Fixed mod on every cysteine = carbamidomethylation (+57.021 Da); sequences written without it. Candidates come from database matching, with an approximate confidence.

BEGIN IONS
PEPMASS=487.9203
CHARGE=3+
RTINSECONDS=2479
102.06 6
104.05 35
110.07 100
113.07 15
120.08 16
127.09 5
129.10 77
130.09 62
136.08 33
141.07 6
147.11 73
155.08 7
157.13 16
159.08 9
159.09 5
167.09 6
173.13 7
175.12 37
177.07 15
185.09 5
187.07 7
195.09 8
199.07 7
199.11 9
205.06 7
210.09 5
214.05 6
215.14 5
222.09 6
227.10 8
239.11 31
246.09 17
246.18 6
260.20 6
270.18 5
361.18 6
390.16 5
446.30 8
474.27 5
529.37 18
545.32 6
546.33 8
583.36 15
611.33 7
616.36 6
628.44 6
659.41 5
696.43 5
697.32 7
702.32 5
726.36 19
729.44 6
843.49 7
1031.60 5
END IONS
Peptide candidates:
- M(ox)GPEYTALHSLVK: very strong, 99%
PTMs: oxidation on M1
Elemental formula: C65H104N16O20S
Theoretical neutral mass: 1460.7334 Da
Error: +3.9 ppm
Explained intensity: 60%
Bond coverage: 7 of 12
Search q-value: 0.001
Protein match: Lipoyl synthase (lipA, A0AAD3X4S4)
Residues: 35-47
Neutral mass: 1460.739 Da
What each peak is:
immonium E	102.06
immonium M	104.05
immonium H	110.07
int. GP-CO	127.09
y1-H2O	129.10
y1-NH3	130.09
immonium Y	136.08
b2-CH4SO	141.07
y1	147.11
int. GP	155.08
a2	177.07
int. PE-CO	199.11
b2	205.06
y4-NH3++	215.14
int. PE	227.10
y2	246.18
y4	446.30
y5	583.36
y6	696.43
y9	1031.60

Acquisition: The sample was sourced from Microbacterium sp. Sample details: strain: HG3. The digesting enzyme was trypsin. Spectra from Q Exactive HF.